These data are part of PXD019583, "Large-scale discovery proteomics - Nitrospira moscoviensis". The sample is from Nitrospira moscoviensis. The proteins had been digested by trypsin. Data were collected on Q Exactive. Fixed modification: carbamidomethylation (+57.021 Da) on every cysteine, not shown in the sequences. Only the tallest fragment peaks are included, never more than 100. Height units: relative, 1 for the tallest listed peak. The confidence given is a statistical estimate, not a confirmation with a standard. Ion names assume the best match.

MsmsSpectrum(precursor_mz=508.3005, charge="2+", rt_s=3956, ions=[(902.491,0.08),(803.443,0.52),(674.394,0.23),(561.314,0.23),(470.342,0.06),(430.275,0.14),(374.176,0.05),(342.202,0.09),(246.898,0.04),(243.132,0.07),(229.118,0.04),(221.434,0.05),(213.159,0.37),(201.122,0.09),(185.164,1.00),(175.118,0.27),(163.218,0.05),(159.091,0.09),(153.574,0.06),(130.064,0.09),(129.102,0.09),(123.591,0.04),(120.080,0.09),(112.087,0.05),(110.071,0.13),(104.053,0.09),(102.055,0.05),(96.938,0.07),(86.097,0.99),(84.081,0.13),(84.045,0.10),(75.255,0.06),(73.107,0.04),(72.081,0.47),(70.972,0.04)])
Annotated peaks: 175.118 y1, 430.275 y4, 561.314 y5, 674.394 y6, 803.443 y7, 213.159 b2, 342.202 b3, 185.164 a2, 201.122 internal VE-CO, 229.118 internal VE, 243.132 internal EL, 72.081 immonium V, 84.045 immonium E-H2O, 86.097 immonium L/I, 102.055 immonium E, 104.053 immonium M, 112.087 immonium R-NH3
Sequence: LVELMAALR
P(correct): 0.99
Modified residues: none | Explained intensity: 79% | Backbone bonds with an ion: 5 of 8 | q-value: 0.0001 | Protein's organism: Nitrospira moscoviensis | Precursor neutral mass: 1014.586 Da | Order not shown by the fragments: L1-V2, A6-L8